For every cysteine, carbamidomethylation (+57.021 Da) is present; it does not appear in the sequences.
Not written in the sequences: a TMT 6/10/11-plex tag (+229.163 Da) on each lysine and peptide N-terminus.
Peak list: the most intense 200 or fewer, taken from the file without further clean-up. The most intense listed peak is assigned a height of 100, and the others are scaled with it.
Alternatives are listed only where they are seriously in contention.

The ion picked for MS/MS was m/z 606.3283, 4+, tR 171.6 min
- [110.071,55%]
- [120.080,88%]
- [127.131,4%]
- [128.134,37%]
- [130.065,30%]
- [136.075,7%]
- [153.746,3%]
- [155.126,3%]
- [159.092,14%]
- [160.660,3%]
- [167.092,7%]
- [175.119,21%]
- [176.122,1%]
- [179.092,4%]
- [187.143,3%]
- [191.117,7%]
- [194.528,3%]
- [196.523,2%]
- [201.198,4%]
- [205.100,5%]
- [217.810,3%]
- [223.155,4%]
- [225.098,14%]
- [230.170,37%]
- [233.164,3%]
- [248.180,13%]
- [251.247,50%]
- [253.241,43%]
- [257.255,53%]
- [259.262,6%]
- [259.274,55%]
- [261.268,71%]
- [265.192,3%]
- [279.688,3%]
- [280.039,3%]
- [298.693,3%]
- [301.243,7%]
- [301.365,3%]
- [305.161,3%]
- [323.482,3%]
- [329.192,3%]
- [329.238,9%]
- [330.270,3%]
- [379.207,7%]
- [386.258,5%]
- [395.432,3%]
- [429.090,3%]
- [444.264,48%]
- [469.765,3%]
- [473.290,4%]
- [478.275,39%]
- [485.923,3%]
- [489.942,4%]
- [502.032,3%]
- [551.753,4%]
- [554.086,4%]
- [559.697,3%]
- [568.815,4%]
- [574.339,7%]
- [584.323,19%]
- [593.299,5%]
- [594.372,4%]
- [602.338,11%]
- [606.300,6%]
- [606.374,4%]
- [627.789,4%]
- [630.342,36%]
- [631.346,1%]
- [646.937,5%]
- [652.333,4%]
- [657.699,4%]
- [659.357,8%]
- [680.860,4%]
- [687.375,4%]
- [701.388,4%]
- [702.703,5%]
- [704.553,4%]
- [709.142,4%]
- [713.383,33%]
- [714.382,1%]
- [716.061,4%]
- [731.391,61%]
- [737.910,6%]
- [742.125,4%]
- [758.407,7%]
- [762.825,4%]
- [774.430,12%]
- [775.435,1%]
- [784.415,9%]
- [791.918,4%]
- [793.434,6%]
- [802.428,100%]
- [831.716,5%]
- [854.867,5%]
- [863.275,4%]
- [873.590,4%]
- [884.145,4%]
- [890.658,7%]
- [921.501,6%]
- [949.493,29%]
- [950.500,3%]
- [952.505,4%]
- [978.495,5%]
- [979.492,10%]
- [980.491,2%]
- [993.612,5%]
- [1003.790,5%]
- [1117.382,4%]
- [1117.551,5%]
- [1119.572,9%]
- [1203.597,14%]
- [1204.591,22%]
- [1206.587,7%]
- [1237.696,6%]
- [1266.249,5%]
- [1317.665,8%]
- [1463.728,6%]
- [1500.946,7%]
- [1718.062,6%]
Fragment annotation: 175.119 is y1 +R, 379.207 is y3 +GF, 478.275 is y4 +V, 593.299 is y5 +D, 568.815 is y8^2 +ADK, 680.860 is y10^2 +SH, 329.238 is b1 +V, 444.264 is b2 +D, 630.342 is b3 +W, 731.391 is b4 +T, 802.428 is b5 +A, 949.493 is b6 +F, 305.161 is y2-17, 713.383 is b4-18, 784.415 is b5-18, 301.243 is a1, 774.430 is a5, 921.501 is a6, 225.098 is int. SH, 473.290 is int. DK, 659.357 is int. ADKD, 110.071 is imm H, 120.080 is imm F, 159.092 is imm W, 230.170 is intact tag, 127.131 is tag reporter, 128.134 is tag reporter, 176.122 is y1 isotope, 631.346 is b3 isotope, 714.382 is b4-18 isotope, 775.435 is a5 isotope, 950.500 is b6 isotope
Top candidate: VDWTAFISHADKDVGFR
Confidence: confident
Modified residues: only the fixed ones
Formula: C106[13C]8H170N26[15N]2O30
Calculated monoisotopic mass: 2421.2847 Da
Error: -0.2 ppm
Bond coverage: 12 of 16
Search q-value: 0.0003
Taxon: Mytilus galloprovincialis

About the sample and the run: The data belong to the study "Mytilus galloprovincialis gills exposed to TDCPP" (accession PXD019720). The sample comes from Mytilus galloprovincialis. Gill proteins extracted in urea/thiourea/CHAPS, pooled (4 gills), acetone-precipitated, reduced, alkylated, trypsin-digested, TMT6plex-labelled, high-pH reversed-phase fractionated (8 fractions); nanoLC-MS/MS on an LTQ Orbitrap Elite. Experimental condition: run type: fraction series; material: gills; mixed conditions: control, solvent control (acetone) and TDCPP 10 µg/L at 7 and 28 days; extract: high pH reversed-phase peptide fraction; fraction: fraction 8. Digestion protease: trypsin. The experiment used LTQ Orbitrap Elite as its mass spectrometer.